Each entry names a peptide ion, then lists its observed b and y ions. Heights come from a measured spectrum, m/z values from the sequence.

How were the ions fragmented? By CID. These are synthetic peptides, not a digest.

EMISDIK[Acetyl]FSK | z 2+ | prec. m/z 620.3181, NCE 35
234.145 -- 13 (y2)
261.090 -- 12 (b2)
332.705 -- 3 (y5^2)
374.174 -- 10 (b3)
381.213 -- 38 (y3)
390.219 -- 2 (y6^2)
430.215 -- 4 (b7^2)
433.735 -- 8 (y7^2)
461.206 -- 7 (b4)
490.277 -- 76 (y8^2)
503.749 -- 2 (b8^2)
547.265 -- 10 (b9^2)
551.319 -- 67 (y4)
555.797 -- 8 (y9^2)
576.233 -- 16 (b5)
664.403 -- 40 (y5)
689.317 -- 6 (b6)
779.430 -- 40 (y6)
859.423 -- 5 (b7)
866.462 -- 100 (y7)
979.546 -- 36 (y8)
1006.491 -- 4 (b8)
1093.523 -- 15 (b9)
1110.586 -- 7 (y9)

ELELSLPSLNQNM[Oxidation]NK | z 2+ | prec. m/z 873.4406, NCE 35
372.177 -- 2 (b3)
485.261 -- 1 (b4)
522.234 -- 2 (y4)
531.256 -- 3 (y9^2)
572.293 -- 4 (b5)
587.798 -- 2 (y10^2)
650.293 -- 3 (y5)
685.377 -- 11 (b6)
687.856 -- 4 (y12^2)
752.377 -- 3 (y13^2)
764.336 -- 11 (y6)
964.452 -- 5 (y8)
1061.504 -- 100 (y9)
1174.589 -- 10 (y10)
1224.647 -- 1 (b11)
1261.620 -- 10 (y11)
1374.705 -- 2 (y12)

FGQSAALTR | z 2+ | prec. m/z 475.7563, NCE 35
175.119 -- 5 (y1)
205.097 -- 12 (b2)
276.167 -- 40 (y2)
333.156 -- 34 (b3)
373.711 -- 43 (y7^2)
389.251 -- 33 (y3)
402.222 -- 9 (y8^2)
420.188 -- 17 (b4)
460.288 -- 79 (y4)
491.225 -- 23 (b5)
531.325 -- 43 (y5)
562.262 -- 10 (b6)
618.357 -- 100 (y6)
675.346 -- 8 (b7)
746.416 -- 14 (y7)
776.394 -- 5 (b8)
803.437 -- 14 (y8)

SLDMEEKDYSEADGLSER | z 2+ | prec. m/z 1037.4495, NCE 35
316.150 -- 6 (b3)
391.194 -- 11 (y3)
504.278 -- 3 (y4)
556.234 -- 3 (b9^2)
561.299 -- 100 (y5)
563.754 -- 1 (y10^2)
576.233 -- 7 (b5)
676.326 -- 19 (y6)
685.315 -- 8 (y12^2)
705.276 -- 9 (b6)
747.363 -- 28 (y7)
749.836 -- 7 (y13^2)
814.358 -- 5 (y14^2)
833.371 -- 7 (b7)
876.406 -- 18 (y8)
879.878 -- 60 (y15^2)
885.872 -- 2 (b16^2)
937.391 -- 30 (y16^2)
948.398 -- 38 (b8)
950.394 -- 5 (b17^2)
963.438 -- 55 (y9)
993.933 -- 3 (y17^2)
1111.461 -- 22 (b9)
1126.501 -- 67 (y10)
1198.493 -- 9 (b10)
1241.528 -- 80 (y11)
1327.536 -- 8 (b11)
1369.623 -- 39 (y12)
1398.573 -- 6 (b12)
1498.666 -- 26 (y13)
1513.600 -- 52 (b13)
1627.708 -- 5 (y14)
1683.705 -- 5 (b15)
1899.780 -- 2 (b17)

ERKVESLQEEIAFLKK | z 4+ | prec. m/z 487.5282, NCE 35
147.113 -- 1 (y1)
257.161 -- 2 (b4^2)
268.184 -- 9 (y4^2)
275.208 -- 4 (y2)
286.151 -- 2 (b2)
303.702 -- 12 (y5^2)
321.682 -- 1 (b5^2)
360.244 -- 15 (y6^2)
367.196 -- 2 (b9^3)
388.292 -- 12 (y3)
406.908 -- 1 (y10^3)
410.210 -- 5 (b10^3)
414.246 -- 3 (b3)
421.740 -- 6 (b7^2)
424.766 -- 3 (y7^2)
471.584 -- 2 (b12^3)
478.933 -- 10 (y12^3)
511.956 -- 1 (y13^3)
513.314 -- 2 (b4)
535.360 -- 43 (y4)
550.291 -- 30 (b9^2)
553.316 -- 3 (y9^2)
554.654 -- 2 (y14^3)
601.000 -- 7 (b15^3)
606.397 -- 100 (y5)
609.858 -- 4 (y10^2)
614.812 -- 92 (b10^2)
642.357 -- 4 (b5)
653.374 -- 15 (y11^2)
671.354 -- 30 (b11^2)
706.873 -- 12 (b12^2)
717.896 -- 2 (y12^2)
719.481 -- 17 (y6)
780.407 -- 5 (b13^2)
836.949 -- 7 (b14^2)
848.524 -- 2 (y7)
977.567 -- 1 (y8)

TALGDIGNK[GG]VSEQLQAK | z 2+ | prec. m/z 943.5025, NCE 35
286.176 -- 5 (b3)
343.198 -- 2 (b4)
346.208 -- 8 (y3)
458.225 -- 16 (b5)
459.293 -- 18 (y4)
542.293 -- 1 (b10^2)
571.309 -- 14 (b6)
572.820 -- 5 (y9^2)
585.809 -- 2 (b11^2)
587.351 -- 21 (y5)
628.330 -- 4 (b7)
629.841 -- 2 (y10^2)
650.331 -- 1 (b12^2)
658.352 -- 10 (y11^2)
714.894 -- 18 (y12^2)
716.394 -- 19 (y6)
742.373 -- 7 (b8)
770.902 -- 2 (b14^2)
772.407 -- 10 (y13^2)
800.918 -- 25 (y14^2)
803.426 -- 100 (y7)
834.931 -- 2 (b15^2)
857.460 -- 39 (y15^2)
870.450 -- 8 (b16^2)
892.979 -- 4 (y16^2)
902.494 -- 58 (y8)
984.511 -- 16 (b9)
1083.579 -- 31 (b10)
1144.632 -- 22 (y9)
1170.611 -- 8 (b11)
1258.675 -- 17 (y10)
1299.654 -- 17 (b12)
1315.696 -- 82 (y11)
1427.713 -- 6 (b13)
1428.781 -- 25 (y12)
1540.797 -- 9 (b14)
1543.807 -- 3 (y13)
1600.829 -- 5 (y14)
1668.855 -- 6 (b15)
1739.892 -- 2 (b16)

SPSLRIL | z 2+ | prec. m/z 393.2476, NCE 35
132.102 -- 6 (y1)
185.092 -- 58 (b2)
245.186 -- 4 (y2)
271.158 -- 3 (b5^2)
272.124 -- 3 (b3)
301.205 -- 16 (y5^2)
327.700 -- 19 (b6^2)
349.732 -- 81 (y6^2)
385.208 -- 29 (b4)
401.287 -- 22 (y3)
514.371 -- 16 (y4)
541.309 -- 9 (b5)
601.403 -- 100 (y5)
654.393 -- 21 (b6)
698.456 -- 7 (y6)

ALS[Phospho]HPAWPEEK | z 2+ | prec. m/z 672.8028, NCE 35
276.155 -- 20 (y2)
293.623 -- 2 (b5^2)
329.141 -- 1 (b6^2)
344.669 -- 3 (y5^2)
352.127 -- 4 (b3)
405.198 -- 3 (y3)
428.714 -- 3 (y7^2)
470.707 -- 2 (b8^2)
489.186 -- 19 (b4)
497.243 -- 39 (y8^2)
502.251 -- 100 (y4)
535.229 -- 9 (b9^2)
580.742 -- 23 (y9^2)
586.238 -- 4 (b5)
599.750 -- 2 (b10^2)
637.284 -- 7 (y10^2)
657.276 -- 26 (b6)
688.330 -- 22 (y5)
759.367 -- 6 (y6)
843.355 -- 38 (b7)
856.420 -- 84 (y7)
993.479 -- 8 (y8)
1069.450 -- 16 (b9)
1160.477 -- 3 (y9)
1198.493 -- 8 (b10)

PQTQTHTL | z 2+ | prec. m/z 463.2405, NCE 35
226.119 -- 39 (b2)
233.150 -- 16 (y2)
327.166 -- 7 (b3)
347.169 -- 16 (b6^2)
370.208 -- 8 (y3)
397.693 -- 100 (b7^2)
414.714 -- 2 (y7^2)
471.256 -- 5 (y4)
556.273 -- 9 (b5)
599.315 -- 5 (y5)
693.331 -- 20 (b6)
700.362 -- 57 (y6)
794.379 -- 1 (b7)
828.421 -- 6 (y7)